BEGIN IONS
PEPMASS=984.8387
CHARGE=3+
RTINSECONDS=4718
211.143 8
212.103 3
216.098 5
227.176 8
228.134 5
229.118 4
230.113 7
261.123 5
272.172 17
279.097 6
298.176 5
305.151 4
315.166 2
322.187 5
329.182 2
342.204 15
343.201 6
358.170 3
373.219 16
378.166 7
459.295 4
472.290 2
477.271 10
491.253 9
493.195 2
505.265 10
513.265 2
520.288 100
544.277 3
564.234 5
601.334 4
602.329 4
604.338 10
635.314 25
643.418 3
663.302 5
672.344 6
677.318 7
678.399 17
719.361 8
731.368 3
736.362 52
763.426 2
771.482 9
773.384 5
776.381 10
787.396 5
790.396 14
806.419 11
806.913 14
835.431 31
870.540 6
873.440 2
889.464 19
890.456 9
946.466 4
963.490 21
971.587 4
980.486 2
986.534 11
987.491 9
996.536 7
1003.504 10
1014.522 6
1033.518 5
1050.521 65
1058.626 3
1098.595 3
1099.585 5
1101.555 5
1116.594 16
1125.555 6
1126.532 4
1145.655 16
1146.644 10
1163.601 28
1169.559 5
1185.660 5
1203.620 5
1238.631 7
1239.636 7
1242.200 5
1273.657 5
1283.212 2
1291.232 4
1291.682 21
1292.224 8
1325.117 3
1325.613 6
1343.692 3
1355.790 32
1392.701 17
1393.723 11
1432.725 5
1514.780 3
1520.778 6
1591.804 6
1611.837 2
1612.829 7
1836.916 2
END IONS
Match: LIDYVDAVNLSSAAQTQLSQVTDPTFR (99%)
PTMs: none
Share of listed intensity explained: 58%
Cleavages seen: 21 of 26
Organism: Synechocystis sp.
Peptide ends: one end was not made by the enzyme
Peak assignments: 520.288 -> y(4); 1050.521 -> y(9); 736.362 -> y(6); 835.431 -> y(7); 1163.601 -> y(10); 635.314 -> y(5); 963.490 -> y(8); 889.464 -> b(8); 1392.701 -> y(12); 1116.594 -> b(10); 342.204 -> b(3); 790.396 -> b(7); 604.338 -> b(5); 505.265 -> b(4); 1003.504 -> b(9); 477.271 -> a(4); 491.253 -> int(IDYV); 719.361 -> b(6); 227.176 -> b(2); 230.113 -> int(QT); 378.166 -> int(DYV); 1591.804 -> y(14); 1520.778 -> y(13); 279.097 -> int(DY); 216.098 -> int(SQ); 1273.657 -> y(11)-H2O; 228.134 -> int(NL); 787.396 -> y(14)-H2O^2; 1203.620 -> b(11); 1432.725 -> b(14); 322.187 -> y(2); 229.118 -> int(ID); 946.466 -> y(8)-NH3; 212.103 -> int(QT-H2O); 1098.595 -> b(10)-H2O; 1343.692 -> b(13)-H2O; 358.170 -> int(QTQ); 329.182 -> int(QLS); 315.166 -> int(NLS); 493.195 -> int(DYVD); 1836.916 -> y(17)

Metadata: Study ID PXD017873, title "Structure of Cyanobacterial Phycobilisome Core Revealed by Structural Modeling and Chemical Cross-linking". The sample originates from Synechocystis sp. PCC 6803 substr. GT-S. Sample conditions: treatment: BS3 chemical cross-linking. Protease used: trypsin. These spectra were measured on Q Exactive HF.